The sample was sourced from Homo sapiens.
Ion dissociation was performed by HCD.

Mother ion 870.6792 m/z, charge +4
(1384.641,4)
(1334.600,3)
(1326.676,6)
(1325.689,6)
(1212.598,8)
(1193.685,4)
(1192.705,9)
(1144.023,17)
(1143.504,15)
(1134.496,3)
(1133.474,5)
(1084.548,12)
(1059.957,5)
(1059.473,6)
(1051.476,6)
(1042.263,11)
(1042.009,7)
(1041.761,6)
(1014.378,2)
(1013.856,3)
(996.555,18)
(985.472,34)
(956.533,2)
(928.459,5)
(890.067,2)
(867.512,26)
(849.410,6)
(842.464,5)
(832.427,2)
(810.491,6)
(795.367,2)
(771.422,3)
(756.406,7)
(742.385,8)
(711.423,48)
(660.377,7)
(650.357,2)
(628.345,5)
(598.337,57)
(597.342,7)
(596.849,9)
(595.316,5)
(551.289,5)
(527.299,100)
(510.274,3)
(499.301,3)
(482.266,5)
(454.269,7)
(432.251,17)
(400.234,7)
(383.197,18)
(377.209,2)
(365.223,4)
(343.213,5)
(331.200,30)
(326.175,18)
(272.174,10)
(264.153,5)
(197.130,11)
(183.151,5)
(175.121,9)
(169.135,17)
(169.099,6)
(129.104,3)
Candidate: (carb)-AGTSRPGTGLRC(cam)RSC(cam)SGDVTPAPVEGVLAPSPAR (confidence 90%)
PTMs: carbamylation on the N-terminus, carbamidomethylation on C12 and carbamidomethylation on C15
Elemental formula: C142H239N49O49S2
Theoretical neutral mass: 3478.7158 Da
Mass error: -8.1 ppm
Bond coverage: 10 of 33
Protein: Autoimmune regulator (AIRE, O43918)
Taxon: Homo sapiens
Precursor neutral mass: 3478.688 Da
Assignments: 169.099 [int(PA)], 169.135 [int(PV-CO)], 175.121 [y(1)], 197.130 [int(PV)], 264.153 [y(5)²⁺], 326.175 [int(PVE)], 343.213 [y(3)], 365.223 [int(PAPV)], 383.197 [int(PVEG)], 482.266 [int(PVEGV)], 510.274 [y(5)-NH3], 527.299 [y(5)], 551.289 [int(PAPVEG)], 596.849 [y(12)²⁺], 598.337 [y(6)], 711.423 [y(7)], 810.491 [y(8)], 867.512 [y(9)], 996.555 [y(10)], 1326.676 [y(25)²⁺]